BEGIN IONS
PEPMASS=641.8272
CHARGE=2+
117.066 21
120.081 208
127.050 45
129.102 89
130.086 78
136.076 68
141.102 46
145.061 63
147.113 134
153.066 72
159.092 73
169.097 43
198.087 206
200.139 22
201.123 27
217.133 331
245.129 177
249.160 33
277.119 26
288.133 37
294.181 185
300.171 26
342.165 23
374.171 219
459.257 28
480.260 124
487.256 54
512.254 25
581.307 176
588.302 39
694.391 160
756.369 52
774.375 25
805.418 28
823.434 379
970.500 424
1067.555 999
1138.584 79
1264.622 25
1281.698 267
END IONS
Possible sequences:
#1 GSAPFEITWFK, probability 99%
Elemental formula: C63H87N13O16; Calculated monoisotopic mass: 1281.6394 Da; Backbone bonds with an ion: 9 of 10; Measured neutral mass: 1281.640 Da
Peak labels: [(147.113, "y1+"), (294.181, "y2+"), (480.260, "y3+"), (581.307, "y4+"), (694.391, "y5+"), (823.434, "y6+"), (970.500, "y7+"), (1067.555, "y8+"), (1138.584, "y9+"), (145.061, "b2+"), (129.102, "y1-H2O+"), (130.086, "y1-NH3+"), (805.418, "y6-H2O+"), (127.050, "b2-H2O+"), (198.087, "b3-H2O+"), (117.066, "a2+"), (141.102, "int. AP-CO"), (169.097, "int. AP"), (217.133, "int. PF-CO"), (245.129, "int. PF"), (277.119, "int. FE"), (288.133, "int. TW"), (374.171, "int. PFE"), (487.256, "int. PFEI"), (588.302, "int. PFEIT"), (120.081, "imm F"), (159.092, "imm W")]

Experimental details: Species sampled: Danio rerio. Protein cleavage by trypsin. Acquired on Q Exactive. Fragment peaks have been charge-reduced to 1+ wherever their charge could be determined.